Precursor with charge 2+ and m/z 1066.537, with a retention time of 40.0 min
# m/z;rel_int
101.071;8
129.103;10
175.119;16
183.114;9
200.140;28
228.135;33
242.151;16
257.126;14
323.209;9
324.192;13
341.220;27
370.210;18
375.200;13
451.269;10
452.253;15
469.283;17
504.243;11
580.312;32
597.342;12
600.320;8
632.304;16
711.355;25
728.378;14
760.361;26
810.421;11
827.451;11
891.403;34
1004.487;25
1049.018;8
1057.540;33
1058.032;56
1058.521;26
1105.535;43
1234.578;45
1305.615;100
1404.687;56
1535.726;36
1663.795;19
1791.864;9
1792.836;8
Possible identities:
1. QVLQQMVAETLMQQEAER: confident, 99%
Mods: none
Molecular formula: C88H150N26O31S2
Share of listed intensity explained: 82%
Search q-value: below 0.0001
Species: Nitratidesulfovibrio vulgaris
Neutral mass: 2131.059 Da
Order not shown by the fragments: Q1-V2, A16-E17
Peak identities: a1 at 101.071 | y1 at 175.119 | a2 at 200.140 | b2 at 228.135 | int LQ at 242.151 | int QQ at 257.126 | b3-H2O at 323.209 | b3-NH3 at 324.192 | b3 at 341.220 | int LQQ at 370.210 | y3 at 375.200 | b4-H2O at 451.269 | b4-NH3 at 452.253 | b4 at 469.283 | y4 at 504.243 | b5-NH3 at 580.312 | b5 at 597.342 | y5 at 632.304 | b6-NH3 at 711.355 | b6 at 728.378 | y6 at 760.361 | b7-NH3 at 810.421 | b7 at 827.451 | y7 at 891.403 | y8 at 1004.487 | y9 at 1105.535 | y10 at 1234.578 | y11 at 1305.615 | y12 at 1404.687 | y13 at 1535.726 | y14 at 1663.795

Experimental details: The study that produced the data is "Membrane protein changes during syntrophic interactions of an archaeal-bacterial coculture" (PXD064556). The study's record names Nitratidesulfovibrio vulgaris str. Hildenborough and Methanococcus maripaludis S2. Sample details: material: whole cells; medium: CCMA medium, anaerobic, 37 °C; time: stationary phase. Digestion enzyme: trypsin. Recorded with HCD fragmentation (instrument: Orbitrap Exploris 480).